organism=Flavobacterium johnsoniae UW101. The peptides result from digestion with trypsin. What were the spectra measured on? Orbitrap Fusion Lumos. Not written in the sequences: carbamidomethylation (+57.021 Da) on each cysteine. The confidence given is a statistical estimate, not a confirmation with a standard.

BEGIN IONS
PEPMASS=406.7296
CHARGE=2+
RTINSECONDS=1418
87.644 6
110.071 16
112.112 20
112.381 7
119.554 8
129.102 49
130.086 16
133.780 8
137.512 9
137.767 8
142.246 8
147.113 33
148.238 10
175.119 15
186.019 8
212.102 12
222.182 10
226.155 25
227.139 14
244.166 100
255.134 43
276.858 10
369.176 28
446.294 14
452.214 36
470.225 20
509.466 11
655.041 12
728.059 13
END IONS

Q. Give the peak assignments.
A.
mz,ion
147.113,y1
244.166,y2
369.176,b4
470.225,b5
129.102,y1-H2O
130.086,y1-NH3
226.155,y2-H2O
227.139,y2-NH3
452.214,b5-H2O

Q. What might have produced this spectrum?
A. APAETVPK (probable)

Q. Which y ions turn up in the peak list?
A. y1 and y2.

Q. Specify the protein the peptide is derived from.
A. DEAD/DEAH box helicase domain protein (Fjoh_3576, A5FDX5), residues 264 to 271.